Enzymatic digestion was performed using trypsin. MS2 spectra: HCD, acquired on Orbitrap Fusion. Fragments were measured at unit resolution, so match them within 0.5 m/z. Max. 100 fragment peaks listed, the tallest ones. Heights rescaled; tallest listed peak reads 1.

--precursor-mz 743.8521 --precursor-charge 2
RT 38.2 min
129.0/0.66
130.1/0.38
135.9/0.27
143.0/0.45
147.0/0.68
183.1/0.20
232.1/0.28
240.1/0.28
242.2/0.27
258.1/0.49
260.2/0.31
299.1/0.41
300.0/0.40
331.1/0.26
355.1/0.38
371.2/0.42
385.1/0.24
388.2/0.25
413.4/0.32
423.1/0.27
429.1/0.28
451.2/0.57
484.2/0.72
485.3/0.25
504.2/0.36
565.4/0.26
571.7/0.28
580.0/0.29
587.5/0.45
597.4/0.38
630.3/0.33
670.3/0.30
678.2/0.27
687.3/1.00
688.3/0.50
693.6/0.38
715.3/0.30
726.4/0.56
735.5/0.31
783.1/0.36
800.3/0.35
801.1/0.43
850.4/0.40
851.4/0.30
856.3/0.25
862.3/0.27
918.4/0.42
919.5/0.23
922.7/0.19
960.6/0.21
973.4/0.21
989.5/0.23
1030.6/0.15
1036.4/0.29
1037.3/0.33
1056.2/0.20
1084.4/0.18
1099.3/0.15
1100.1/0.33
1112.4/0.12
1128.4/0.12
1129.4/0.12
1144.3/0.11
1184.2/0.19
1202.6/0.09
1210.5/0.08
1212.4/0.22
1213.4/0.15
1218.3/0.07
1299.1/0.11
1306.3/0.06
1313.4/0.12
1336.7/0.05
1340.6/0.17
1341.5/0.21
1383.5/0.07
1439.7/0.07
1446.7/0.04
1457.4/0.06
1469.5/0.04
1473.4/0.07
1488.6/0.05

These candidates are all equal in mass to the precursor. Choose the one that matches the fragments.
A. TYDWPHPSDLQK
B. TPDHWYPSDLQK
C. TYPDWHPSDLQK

B fits best. Matches (b and y ions) = 8 for A, 12 for B and 8 for C.

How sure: very strong, 99%
Peaks accounted for: 129.0 = y1-H2O, 135.9 = Y immonium, 147.0 = y1, 258.1 = y2-NH3, 388.2 = y3, 423.1 = a4, 451.2 = b4, 587.5 = y9^2, 670.3 = y6-NH3, 687.3 = y6, 688.3 = y6 13C, 693.6 = y11^2, 800.3 = b6, 850.4 = y7, 1036.4 = y8, 1099.3 = b9, 1212.4 = b10, 1213.4 = b10 13C, 1340.6 = b11